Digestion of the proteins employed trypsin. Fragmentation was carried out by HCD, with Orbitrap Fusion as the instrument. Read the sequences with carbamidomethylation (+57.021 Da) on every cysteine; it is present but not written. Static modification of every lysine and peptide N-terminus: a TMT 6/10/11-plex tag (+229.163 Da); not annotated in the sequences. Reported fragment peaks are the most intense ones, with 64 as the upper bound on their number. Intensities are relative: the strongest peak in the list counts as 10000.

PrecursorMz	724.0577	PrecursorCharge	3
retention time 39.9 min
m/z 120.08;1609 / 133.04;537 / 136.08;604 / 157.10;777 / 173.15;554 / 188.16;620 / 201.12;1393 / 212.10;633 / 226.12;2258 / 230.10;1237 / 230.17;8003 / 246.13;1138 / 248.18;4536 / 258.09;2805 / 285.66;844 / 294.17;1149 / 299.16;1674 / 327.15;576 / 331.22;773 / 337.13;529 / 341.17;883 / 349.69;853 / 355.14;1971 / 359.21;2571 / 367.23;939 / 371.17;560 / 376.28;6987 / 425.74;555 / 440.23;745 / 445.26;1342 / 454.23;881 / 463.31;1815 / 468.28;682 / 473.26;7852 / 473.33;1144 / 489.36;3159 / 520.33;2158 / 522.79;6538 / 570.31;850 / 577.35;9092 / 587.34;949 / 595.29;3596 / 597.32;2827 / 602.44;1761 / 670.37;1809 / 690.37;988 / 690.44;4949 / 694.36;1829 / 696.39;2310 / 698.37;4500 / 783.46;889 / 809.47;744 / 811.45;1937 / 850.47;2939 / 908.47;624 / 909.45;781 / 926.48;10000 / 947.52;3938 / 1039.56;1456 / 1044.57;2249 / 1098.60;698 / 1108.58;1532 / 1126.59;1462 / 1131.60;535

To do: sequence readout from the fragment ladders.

From precursor m/z 724.0577 and charge 3+, the neutral mass comes to 2169.151 Da.

Starting from water plus a proton (19.018), the y series reads from the C-terminus:
y1 376.28: +357.26 = K(+229.16)
y2 463.31: +87.03 = S
y3 520.33: +57.02 = G
y4 577.35: +57.02 = G
y5 690.44: +113.09 = L/I
y6 850.47: +160.03 = C(+57.02)
y7 947.52: +97.05 = P
y8 1044.57: +97.05 = P
y9 1131.60: +87.03 = S
The whole peptide (MH+) lies 1038.56 above the last y ion, matching a gap, left open

Reading from the N-terminal end, the b series starts at a proton (1.007):
b1 359.21: +358.20 = E with the terminal +229.16
b2 473.26: +114.05 = N
b3 570.31: +97.05 = P
b4 698.37: +128.06 = Q
b5 811.45: +113.08 = L/I
b6 926.48: +115.03 = D
b7 1039.56: +113.08 = L/I
b8 1126.59: +87.03 = S

For the matched peptide, ENPQLDISPPCLGGSK, the calculated mass is 2169.151 Da. Caveat: nothing in these steps tells L from I.

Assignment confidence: confident
Fragment matches:
133.04  imm C(cam)
201.12  int(IS)
212.10  int(NP)
226.12  int(PQ)
230.10  int(PC-CO)
230.17  intact tag
258.09  int(PC)
331.22  a1
355.14  int(PPC)
359.21  b1
371.17  int(PCL)
376.28  y1
425.74  y6++
445.26  a2
454.23  int(PQLD)
463.31  y2
473.26  b2
520.33  y3
522.79  y8++
570.31  b3
577.35  y4
670.37  a4
690.44  y5
698.37  b4
783.46  a5
811.45  b5
850.47  y6
908.47  b6-H2O
909.45  b6-NH3
926.48  b6
947.52  y7
1039.56  b7
1044.57  y8
1098.60  a8
1108.58  b8-H2O
1126.59  b8
1131.60  y9